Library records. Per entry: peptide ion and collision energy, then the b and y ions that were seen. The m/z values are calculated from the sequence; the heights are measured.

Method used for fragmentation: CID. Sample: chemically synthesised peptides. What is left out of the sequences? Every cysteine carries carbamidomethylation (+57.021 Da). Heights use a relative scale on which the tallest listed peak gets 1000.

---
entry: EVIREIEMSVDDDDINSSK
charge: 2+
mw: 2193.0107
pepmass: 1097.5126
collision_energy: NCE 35
ions:
  321.177: 68  # y3
  342.202: 8  # b3
  435.220: 231  # y4
  498.303: 90  # b4
  544.276: 20  # b9++
  548.304: 494  # y5
  554.244: 15  # y10++
  627.346: 148  # b5
  651.324: 5  # b11++
  663.280: 665  # y12++
  663.331: 665  # y6
  708.837: 29  # b12++
  740.430: 238  # b6
  766.351: 18  # b13++
  778.358: 604  # y7
  784.343: 22  # y14++
  869.473: 783  # b7
  880.406: 78  # b15++
  893.385: 959  # y8
  926.915: 68  # y16++
  937.428: 29  # b16++
  980.944: 31  # b17++
  1000.513: 488  # b8
  1008.412: 481  # y9
  1024.460: 116  # b18++
  1087.545: 129  # b9
  1107.480: 50  # y10
  1186.614: 404  # b10
  1194.512: 342  # y11
  1301.641: 1000  # b11
  1325.553: 414  # y12
  1416.667: 648  # b12
  1454.595: 91  # y13
  1531.694: 653  # b13
  1567.679: 37  # y14
  1646.721: 668  # b14
  1696.722: 45  # y15
  1759.805: 264  # b15
  1852.823: 2  # y16
  1873.848: 109  # b16
  1965.907: 5  # y17

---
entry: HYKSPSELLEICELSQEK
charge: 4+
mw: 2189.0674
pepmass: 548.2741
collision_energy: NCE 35
ions:
  172.757: 7  # b4+++
  205.108: 1  # b5+++
  215.116: 10  # b3++
  234.119: 48  # b6+++
  246.127: 7  # y4++
  276.155: 36  # y2
  277.133: 9  # b7+++
  301.130: 15  # b2
  302.669: 59  # y5++
  307.158: 1  # b5++
  314.828: 1  # b8+++
  367.190: 33  # y6++
  395.536: 24  # b10+++
  404.214: 106  # y3
  415.196: 8  # b7++
  429.224: 25  # b3
  433.231: 258  # b11+++
  447.205: 269  # y7++
  471.738: 51  # b8++
  486.575: 457  # b12+++
  491.246: 561  # y4
  503.747: 117  # y8++
  528.280: 88  # b9++
  529.589: 271  # b13+++
  567.284: 226  # b14+++
  592.801: 412  # b10++
  596.294: 168  # b15+++
  604.330: 377  # y5
  613.309: 4  # b5
  649.343: 1000  # b11++
  681.353: 4  # y11++
  681.995: 161  # b17+++
  685.010: 19  # y17+++
  700.341: 40  # b6
  729.358: 230  # b12++
  733.373: 397  # y6
  745.874: 95  # y12++
  793.880: 734  # b13++
  829.384: 5  # b7
  850.422: 55  # b14++
  881.432: 2  # y15++
  893.403: 88  # y7
  942.468: 2  # b8
  945.480: 2  # y16++
  1006.487: 3  # y8
  1027.012: 2  # y17++
  1055.552: 1  # b9
  1248.614: 1  # y10

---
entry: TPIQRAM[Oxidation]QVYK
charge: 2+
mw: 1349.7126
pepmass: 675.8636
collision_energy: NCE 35
ions:
  199.108: 11  # b2
  310.176: 383  # y2
  312.192: 41  # b3
  334.198: 8  # b6++
  342.673: 12  # y5++
  378.191: 4  # y6++
  409.245: 104  # y3
  440.250: 34  # b4
  456.242: 3  # y7++
  471.745: 134  # b8++
  520.271: 141  # y8++
  521.279: 288  # b9++
  537.303: 83  # y4
  576.813: 152  # y9++
  596.352: 92  # b5
  602.811: 241  # b10++
  625.340: 212  # y10++
  667.389: 1000  # b6
  684.339: 36  # y5
  755.376: 86  # y6
  814.424: 147  # b7
  911.477: 60  # y7
  942.483: 156  # b8
  1039.535: 48  # y8
  1041.551: 625  # b9
  1152.619: 29  # y9
  1204.614: 305  # b10

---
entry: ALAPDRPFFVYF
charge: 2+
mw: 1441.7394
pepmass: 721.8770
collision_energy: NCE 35
ions:
  256.166: 26  # b3
  329.150: 354  # y2
  353.218: 1  # b4
  428.218: 34  # y3
  468.245: 5  # b5
  488.258: 1  # y7++
  508.272: 17  # b9++
  557.806: 297  # b10++
  575.286: 24  # y4
  594.298: 415  # y9++
  624.346: 43  # b6
  629.816: 154  # y10++
  639.338: 1000  # b11++
  686.358: 4  # y11++
  722.355: 1  # y5
  819.408: 29  # y6
  868.468: 51  # b8
  975.509: 15  # y7
  1015.536: 175  # b9
  1090.536: 5  # y8
  1114.604: 883  # b10
  1187.588: 136  # y9
  1258.625: 33  # y10
  1277.668: 39  # b11

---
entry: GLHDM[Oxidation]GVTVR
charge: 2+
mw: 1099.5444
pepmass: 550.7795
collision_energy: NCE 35
ions:
  171.113: 10  # b2
  175.119: 30  # y1
  274.187: 126  # y2
  308.172: 81  # b3
  314.131: 3  # b6++
  375.235: 89  # y3
  397.197: 11  # y7++
  414.189: 13  # b8++
  423.199: 86  # b4
  465.727: 1000  # y8++
  474.303: 24  # y4
  522.269: 88  # y9++
  531.325: 83  # y5
  570.234: 37  # b5
  627.255: 10  # b6
  678.360: 86  # y6
  726.324: 70  # b7
  793.387: 245  # y7
  827.372: 245  # b8
  926.440: 49  # b9
  930.446: 38  # y8

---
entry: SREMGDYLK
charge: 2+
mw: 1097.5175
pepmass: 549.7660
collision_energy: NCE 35
ions:
  244.140: 24  # b2
  260.197: 78  # y2
  281.126: 1  # b5++
  298.158: 1  # y5++
  338.640: 7  # b6++
  363.678: 2  # y6++
  373.183: 36  # b3
  423.260: 565  # y3
  428.199: 4  # y7++
  476.713: 20  # b8++
  504.223: 35  # b4
  506.250: 11  # y8++
  538.287: 13  # y4
  561.245: 16  # b5
  595.309: 35  # y5
  676.272: 1000  # b6
  726.349: 48  # y6
  839.335: 468  # b7
  855.392: 64  # y7
  952.419: 582  # b8
  1011.493: 1  # y8

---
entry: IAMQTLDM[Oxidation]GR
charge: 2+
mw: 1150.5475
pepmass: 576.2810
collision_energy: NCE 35
ions:
  175.119: 33  # y1
  185.128: 50  # b2
  232.140: 52  # y2
  304.147: 102  # y5++
  316.169: 43  # b3
  379.176: 92  # y3
  418.700: 77  # y7++
  444.228: 132  # b4
  484.220: 1000  # y8++
  494.203: 253  # y4
  545.275: 177  # b5
  607.287: 240  # y5
  658.359: 105  # b6
  708.334: 399  # y6
  773.386: 50  # b7
  836.393: 206  # y7
  920.422: 22  # b8
  967.434: 131  # y8
  977.443: 53  # b9
  1038.471: 37  # y9